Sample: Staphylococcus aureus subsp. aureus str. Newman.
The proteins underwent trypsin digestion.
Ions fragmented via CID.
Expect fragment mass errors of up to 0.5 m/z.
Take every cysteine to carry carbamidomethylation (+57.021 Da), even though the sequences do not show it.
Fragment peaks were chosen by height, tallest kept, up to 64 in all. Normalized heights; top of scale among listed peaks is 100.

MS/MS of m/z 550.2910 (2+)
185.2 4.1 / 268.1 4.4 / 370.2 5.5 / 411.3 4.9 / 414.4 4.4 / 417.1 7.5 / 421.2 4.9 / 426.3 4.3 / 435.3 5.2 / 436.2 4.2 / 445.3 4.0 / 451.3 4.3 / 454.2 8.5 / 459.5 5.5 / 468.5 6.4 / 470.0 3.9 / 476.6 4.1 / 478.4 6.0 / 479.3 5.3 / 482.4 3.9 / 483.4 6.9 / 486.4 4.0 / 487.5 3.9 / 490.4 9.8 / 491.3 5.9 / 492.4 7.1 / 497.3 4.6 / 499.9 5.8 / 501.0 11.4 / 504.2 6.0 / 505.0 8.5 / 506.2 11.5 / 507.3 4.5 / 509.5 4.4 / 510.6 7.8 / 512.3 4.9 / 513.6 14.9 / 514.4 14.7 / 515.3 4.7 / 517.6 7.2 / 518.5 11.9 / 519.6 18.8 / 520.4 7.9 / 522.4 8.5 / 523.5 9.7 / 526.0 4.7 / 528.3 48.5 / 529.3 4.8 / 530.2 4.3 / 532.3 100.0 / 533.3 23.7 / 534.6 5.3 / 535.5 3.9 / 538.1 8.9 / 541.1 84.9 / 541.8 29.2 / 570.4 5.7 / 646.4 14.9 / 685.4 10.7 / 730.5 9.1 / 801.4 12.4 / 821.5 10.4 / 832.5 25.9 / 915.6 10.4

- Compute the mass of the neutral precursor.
  Neutral mass = 2 × (m/z − 1.00728) = 1098.567 Da.

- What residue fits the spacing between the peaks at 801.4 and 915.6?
  Spacing 114.2 -> asparagine (N), residue mass 114.0.

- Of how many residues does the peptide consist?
  Peptide length = 9 residues.

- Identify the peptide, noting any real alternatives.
  TR[+10.0083]GEYLANR[+10.0083] - very high

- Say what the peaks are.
  541.1 (parent-H2O^2), 832.5 (y7), 646.4 (y5), 801.4 (b7), 915.6 (b8), 730.5 (b6), 454.2 (b4), 483.4 (y4), 499.9 (y8^2), 370.2 (y3), 426.3 (a4), 185.2 (y1)

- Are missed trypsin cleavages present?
  Missed sites: 0.